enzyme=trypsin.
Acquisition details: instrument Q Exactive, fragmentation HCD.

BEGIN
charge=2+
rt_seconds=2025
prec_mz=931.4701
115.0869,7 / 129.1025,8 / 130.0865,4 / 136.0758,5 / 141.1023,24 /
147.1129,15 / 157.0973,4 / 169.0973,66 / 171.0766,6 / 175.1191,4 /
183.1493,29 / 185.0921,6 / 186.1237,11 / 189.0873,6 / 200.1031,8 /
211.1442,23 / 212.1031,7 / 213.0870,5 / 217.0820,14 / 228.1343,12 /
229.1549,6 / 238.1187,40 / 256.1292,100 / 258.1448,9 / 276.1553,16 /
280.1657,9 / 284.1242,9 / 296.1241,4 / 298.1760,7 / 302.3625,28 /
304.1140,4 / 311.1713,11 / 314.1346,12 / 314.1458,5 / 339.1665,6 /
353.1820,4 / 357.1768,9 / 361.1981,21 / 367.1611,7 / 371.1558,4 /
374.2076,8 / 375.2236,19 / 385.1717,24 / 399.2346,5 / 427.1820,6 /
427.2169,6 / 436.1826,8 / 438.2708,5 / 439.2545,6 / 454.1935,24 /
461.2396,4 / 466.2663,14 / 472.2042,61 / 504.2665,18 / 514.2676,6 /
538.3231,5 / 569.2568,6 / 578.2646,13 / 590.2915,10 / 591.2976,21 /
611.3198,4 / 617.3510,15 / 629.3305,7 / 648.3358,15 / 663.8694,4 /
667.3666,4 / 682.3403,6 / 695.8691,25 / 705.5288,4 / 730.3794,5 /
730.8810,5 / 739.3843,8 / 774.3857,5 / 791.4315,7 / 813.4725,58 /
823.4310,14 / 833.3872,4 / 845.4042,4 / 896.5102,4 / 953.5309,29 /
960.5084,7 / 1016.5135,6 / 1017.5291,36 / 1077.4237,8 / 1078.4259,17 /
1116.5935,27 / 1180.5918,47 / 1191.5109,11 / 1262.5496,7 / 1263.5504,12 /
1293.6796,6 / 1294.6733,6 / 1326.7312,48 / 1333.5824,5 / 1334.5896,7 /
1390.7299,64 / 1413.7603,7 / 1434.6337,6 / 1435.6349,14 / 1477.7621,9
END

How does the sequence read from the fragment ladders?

The neutral mass is 1860.926 Da for the 2+ precursor at m/z 931.4701.

From a start of water plus a proton (19.018), the y ions read from the C-terminal end:
y1 147.1129: +128.0951 = K
y2 276.1553: +129.0424 = E
y3 375.2236: +99.0683 = V
y4 504.2665: +129.0429 = E
y5 617.3510: +113.0845 = L/I
y7 813.4725: +196.1215 = a gap that fits P + V (order open)
y8 960.5084: +147.0359 = M(+15.99)
y9 1017.5291: +57.0207 = G
y10 1180.5918: +163.0627 = Y
y11 1293.6796: +113.0878 = L/I
y12 1390.7299: +97.0503 = P
y13 1477.7621: +87.0322 = S
From the last y ion to the intact peptide (MH+): 384.17 = an open gap

Start at 1.007 (a proton) and follow the b series from the N-terminus:
b2 217.0820: +216.0747 = a gap that fits D + T, or E + S (order open)
b3 314.1346: +97.0526 = P
b4 385.1717: +71.0371 = A
b5 472.2042: +87.0325 = S
b6 569.2568: +97.0526 = P
b7 682.3403: +113.0835 = L/I
b8 845.4042: +163.0639 = Y

Partial sequence: <216.0747>PASPLYGM(ox)<196.1215>LEVEK. Leu and Ile weigh the same, so both are written L.

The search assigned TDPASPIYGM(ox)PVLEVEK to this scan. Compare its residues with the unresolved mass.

216.0747 Da is TD, whose residues add up to 216.075.
196.1215 Da is PV, whose residues add up to 196.121.
Whole peptide: calculated 1860.918 Da, measured 1860.926.

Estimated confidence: confident, 99%
What each peak is: y1-H2O = 129.1025 | y1-NH3 = 130.0865 | imm Y = 136.0758 | y1 = 147.1129 | a2 = 189.0873 | b2 = 217.0820 | internal PAS-H2O = 238.1187 | internal PAS = 256.1292 | y2-H2O = 258.1448 | y2 = 276.1553 | internal SPI-H2O = 280.1657 | internal DPA = 284.1242 | b3-H2O = 296.1241 | internal SPI = 298.1760 | b3 = 314.1346 | internal PASP = 353.1820 | a4 = 357.1768 | b4-H2O = 367.1611 | internal DPAS = 371.1558 | internal PIY = 374.2076 | y3 = 375.2236 | b4 = 385.1717 | internal PVLE = 439.2545 | b5-H2O = 454.1935 | internal SPIY = 461.2396 | internal PASPI = 466.2663 | b5 = 472.2042 | y4 = 504.2665 | internal PVLEV = 538.3231 | b6 = 569.2568 | internal PIYGM(ox) = 578.2646 | y5 = 617.3510 | internal PASPIY = 629.3305 | y12-CH4SO++ = 663.8694 | internal PVLEVE = 667.3666 | b7 = 682.3403 | y12++ = 695.8691 | y13-H2O++ = 730.3794 | y13-H2O++ M+1 = 730.8810 | y13++ = 739.3843 | y15-CH4SO++ = 791.4315 | y7 = 813.4725 | y15++ = 823.4310 | b8 = 845.4042 | y8-CH4SO = 896.5102 | y9-CH4SO = 953.5309 | y8 = 960.5084 | y9 = 1017.5291 | y10-CH4SO = 1116.5935 | y10 = 1180.5918 | y11 = 1293.6796 | b13-CH4SO = 1294.6733 | y12-CH4SO = 1326.7312 | y12 = 1390.7299 | y13-CH4SO = 1413.7603 | y13 = 1477.7621